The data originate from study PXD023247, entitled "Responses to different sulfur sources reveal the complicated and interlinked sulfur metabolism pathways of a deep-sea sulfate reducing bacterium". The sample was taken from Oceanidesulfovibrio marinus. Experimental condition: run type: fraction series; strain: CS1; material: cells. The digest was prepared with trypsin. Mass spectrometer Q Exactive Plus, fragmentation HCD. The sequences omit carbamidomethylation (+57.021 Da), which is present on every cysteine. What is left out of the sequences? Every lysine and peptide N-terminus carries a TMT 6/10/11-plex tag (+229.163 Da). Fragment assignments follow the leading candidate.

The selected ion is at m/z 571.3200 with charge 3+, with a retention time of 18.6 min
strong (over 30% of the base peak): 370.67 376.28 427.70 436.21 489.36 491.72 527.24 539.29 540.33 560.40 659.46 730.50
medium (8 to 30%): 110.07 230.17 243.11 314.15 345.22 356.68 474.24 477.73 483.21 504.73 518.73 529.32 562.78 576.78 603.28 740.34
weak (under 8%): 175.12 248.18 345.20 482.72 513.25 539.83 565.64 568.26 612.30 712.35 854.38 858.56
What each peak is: 376.28 y1 +K; 489.36 y2 +L; 560.40 y3 +A; 659.46 y4 +V; 730.50 y5 +A; 858.56 y6 +Q; 345.20 b1 +D; 474.24 b2 +E; 603.28 b3 +E; 740.34 b4 +H; 370.67 b4^2; 854.38 b5 +N; 427.70 b5^2; 491.72 b6^2 +Q; 527.24 b7^2 +A; 576.78 b8^2 +V; 612.30 b9^2 +A; 482.72 b6-H2O^2; 483.21 b6-NH3^2; 518.73 b7-NH3^2; 568.26 b8-NH3^2; 712.35 a4; 565.64 prec-NH3^3; 243.11 internal NQ; 314.15 internal NQA; 110.07 immonium H; 230.17 intact tag
Putative IDs:
#1 DEEHNQAVALK [confident]
Modifications: only the fixed ones
Chemical formula: C68[13C]8H124N18[15N]2O24
Matched intensity: 73%
Bond coverage: 10 of 10
Order not shown by the fragments: none